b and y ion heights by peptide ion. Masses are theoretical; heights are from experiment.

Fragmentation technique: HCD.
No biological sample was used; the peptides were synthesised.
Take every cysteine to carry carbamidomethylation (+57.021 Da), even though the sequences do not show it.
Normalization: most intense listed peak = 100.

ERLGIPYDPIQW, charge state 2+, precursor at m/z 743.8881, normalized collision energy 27
205.097 18 y1
286.151 3 b2
333.156 39 y2
333.700 1 b6^2
399.235 1 b3
446.240 1 y3
456.257 2 b4
472.745 6 b8^2
521.272 31 b9^2
543.293 27 y4
569.341 100 b5
577.814 7 b10^2
641.843 20 b11^2
658.320 5 y5
666.393 2 b6
829.457 16 b7
918.436 42 y7
944.484 98 b8
1031.520 1 y8
1041.536 6 b9
1154.620 95 b10
1201.625 1 y10
1282.679 31 b11

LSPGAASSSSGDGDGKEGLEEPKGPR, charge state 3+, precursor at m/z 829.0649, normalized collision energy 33
175.119 5 y1
201.123 79 b2
272.172 8 y2
277.674 2 y5^2
329.193 24 y3
457.288 2 y4
491.769 7 y9^2
554.341 88 y5
556.291 10 y10^2
584.304 3 b7
620.338 7 y11^2
648.849 35 y12^2
683.383 37 y6
706.362 4 y13^2
734.873 53 y14^2
792.387 10 y15^2
812.426 36 y7
820.897 27 y16^2
864.413 46 y17^2
907.929 59 y18^2
925.510 13 y8
951.445 100 y19^2
982.532 58 y9
1111.574 44 y10
1143.036 33 y24^2
1239.669 5 y11
1296.691 27 y12
1411.718 3 y13
1468.739 15 y14
1640.787 3 y16
1727.819 3 y17

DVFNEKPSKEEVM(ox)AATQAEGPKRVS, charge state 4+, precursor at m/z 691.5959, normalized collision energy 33
106.050 29 y1
215.103 62 b2
215.134 9 y6^3
258.149 8 y7^3
322.198 61 y6^2
362.171 16 b3
367.179 29 b6^2
386.719 10 y7^2
422.238 10 y8^2
476.214 9 b4
486.267 10 y9^2
536.791 32 y10^2
572.309 42 y11^2
586.367 22 y5
605.257 28 b5
607.828 83 y12^2
616.316 16 y17^3
643.389 68 y6
645.326 10 y18^3
652.312 24 b11^2
677.677 100 y19^3
681.346 80 y13^2
701.846 12 b12^2
720.376 44 y20^3
730.880 26 y14^2
763.390 35 y21^3
772.431 45 y7
775.364 14 b13^2
795.401 33 y15^2
801.404 30 y22^3
801.721 19 b22^3
843.468 39 y8
850.427 41 y23^3
971.527 22 y9
1016.012 31 y19^2
1072.575 16 y10

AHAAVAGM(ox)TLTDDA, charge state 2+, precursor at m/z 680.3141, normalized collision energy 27
205.082 82 y2
209.103 63 b2
320.109 34 y3
351.178 33 b4
413.697 50 b9^2
421.157 42 y4
450.246 72 b5
520.763 45 b11^2
521.283 100 b6
578.305 45 b7
725.340 66 b8
826.388 83 b9
939.472 77 b10
1040.519 41 b11

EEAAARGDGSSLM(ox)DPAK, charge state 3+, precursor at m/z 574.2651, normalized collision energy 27
147.113 11 y1
259.092 15 b2
315.203 25 y3
345.678 13 y6^2
389.194 12 y7^2
430.230 10 y4
432.710 3 y8^2
577.265 44 y5
625.296 22 y12^2
660.814 54 y13^2
690.349 23 y6
696.333 56 y14^2
731.851 100 y15^2
777.381 28 y7
796.373 5 y16^2
921.435 5 y9

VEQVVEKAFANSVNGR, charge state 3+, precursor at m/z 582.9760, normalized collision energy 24
175.119 1 y1
223.130 1 y4^2
229.118 58 b2
232.140 7 y2
266.646 2 y5^2
323.667 5 y6^2
346.183 15 y3
357.177 48 b3
359.186 3 y7^2
406.729 2 b7^2
432.720 3 y8^2
442.248 4 b8^2
445.252 15 y4
456.245 20 b4
468.238 1 y9^2
515.782 3 b9^2
532.284 31 y5
532.286 31 y10^2
551.301 3 b10^2
555.314 8 b5
596.807 27 y11^2
608.322 2 b11^2
646.327 100 y6
646.341 100 y12^2
651.838 6 b12^2
684.356 5 b6
695.875 71 y13^2
701.372 1 b13^2
717.364 16 y7
759.905 84 y14^2
812.451 1 b7
824.426 17 y15^2
864.432 9 y8
883.488 8 b8
935.469 7 y9
1030.557 4 b9
1063.564 2 y10
1101.594 4 b10
1192.607 1 y11
1291.675 1 y12

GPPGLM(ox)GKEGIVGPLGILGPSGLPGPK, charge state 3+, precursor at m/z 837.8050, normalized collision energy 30
147.113 1 y1
155.081 18 b2
244.166 3 y2
252.134 3 b3
301.187 2 y3
309.156 4 b4
376.719 8 y8^2
398.240 58 y4
405.229 1 y9^2
422.240 7 b5
461.771 1 y10^2
511.324 1 y5
568.345 3 y6
569.275 8 b6
576.808 1 b12^2
605.318 3 b13^2
626.297 1 b7
651.893 6 y14^2
653.845 3 b14^2
655.377 4 y7
680.403 4 y15^2
710.387 6 b15^2
738.898 14 b16^2
752.430 44 y8
795.440 9 b17^2
809.452 100 y9
851.982 4 b18^2
883.434 3 b9
922.536 57 y10
940.456 4 b10
972.070 1 y21^2
972.535 2 b21^2
1035.620 9 y11
1045.588 3 y22^2
1053.540 10 b11
1092.641 24 y12
1130.640 1 y24^2
1134.625 2 b25^2
1152.608 14 b12
1179.167 11 y25^2
1205.725 3 y13
1209.630 9 b13
1302.778 6 y14
1359.799 8 y15
1458.868 1 y16

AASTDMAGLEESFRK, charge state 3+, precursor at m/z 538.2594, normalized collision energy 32
143.081 78 b2
147.113 19 y1
230.114 13 b3
269.161 4 y4^2
303.214 5 y2
333.682 2 y5^2
398.203 5 y6^2
450.282 8 y3
454.745 3 y7^2
483.256 26 y8^2
518.775 41 y9^2
537.314 28 y4
584.295 53 y10^2
641.808 64 y11^2
666.357 46 y5
692.332 40 y12^2
735.848 100 y13^2
771.367 14 y14^2
795.400 68 y6
908.484 21 y7
965.505 90 y8
1036.542 57 y9
1167.583 11 y10
1282.610 12 y11

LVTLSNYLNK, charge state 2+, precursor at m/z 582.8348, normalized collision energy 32
147.113 8 y1
213.160 43 b2
261.156 18 y2
314.207 13 b3
374.240 10 y3
426.235 1 y7^2
476.759 2 y8^2
537.303 8 y4
651.346 9 y5
738.378 55 y6
851.462 21 y7
952.510 100 y8
1051.578 7 y9

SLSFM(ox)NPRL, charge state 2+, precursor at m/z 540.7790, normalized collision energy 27
132.102 1 y1
201.123 33 b2
288.155 9 b3
288.203 1 y2
323.671 4 y5^2
385.256 15 y3
397.205 9 y6^2
435.224 1 b4
440.721 19 y7^2
475.232 1 b8^2
497.263 3 y8^2
499.299 22 y4
582.259 1 b5
646.334 33 y5
696.302 1 b6
793.403 24 y6
880.435 100 y7
993.519 1 y8

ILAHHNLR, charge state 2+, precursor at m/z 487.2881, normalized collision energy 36
175.119 30 y1
227.175 34 b2
270.156 18 y4^2
338.686 77 y5^2
374.204 21 y6^2
402.246 25 y3
430.746 16 y7^2
539.305 100 y4
676.364 34 y5
747.401 71 y6
860.485 12 y7